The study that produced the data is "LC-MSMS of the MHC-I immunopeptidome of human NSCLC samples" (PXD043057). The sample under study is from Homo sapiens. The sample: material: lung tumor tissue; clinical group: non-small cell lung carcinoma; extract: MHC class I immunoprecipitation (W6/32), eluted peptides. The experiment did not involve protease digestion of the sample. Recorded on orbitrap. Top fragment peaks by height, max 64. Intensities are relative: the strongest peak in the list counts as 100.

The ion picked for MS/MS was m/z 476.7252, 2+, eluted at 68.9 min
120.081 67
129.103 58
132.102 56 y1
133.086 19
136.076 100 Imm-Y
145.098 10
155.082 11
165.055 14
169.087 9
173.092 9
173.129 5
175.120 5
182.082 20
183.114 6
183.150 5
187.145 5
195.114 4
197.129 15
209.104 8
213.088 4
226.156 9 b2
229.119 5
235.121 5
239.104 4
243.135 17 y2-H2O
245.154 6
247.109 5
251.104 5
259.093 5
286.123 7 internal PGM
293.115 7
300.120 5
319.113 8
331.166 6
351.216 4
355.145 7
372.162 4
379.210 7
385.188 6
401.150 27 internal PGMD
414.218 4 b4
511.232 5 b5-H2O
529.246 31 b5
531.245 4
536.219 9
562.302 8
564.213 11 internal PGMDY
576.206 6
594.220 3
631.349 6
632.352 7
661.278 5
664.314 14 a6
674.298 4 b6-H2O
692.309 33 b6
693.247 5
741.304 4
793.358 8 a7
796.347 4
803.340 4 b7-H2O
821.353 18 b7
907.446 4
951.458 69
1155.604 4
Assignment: KPGMDYEL
Posterior probability: 0.99
Elemental formula: C42H65N9O14S
Monoisotopic mass: 951.4372 Da
Share of listed intensity explained: 41%
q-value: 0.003
Source protein: Probable E3 ubiquitin-protein ligase IRF2BPL (IRF2BPL, Q9H1B7)
Observed mass: 951.436 Da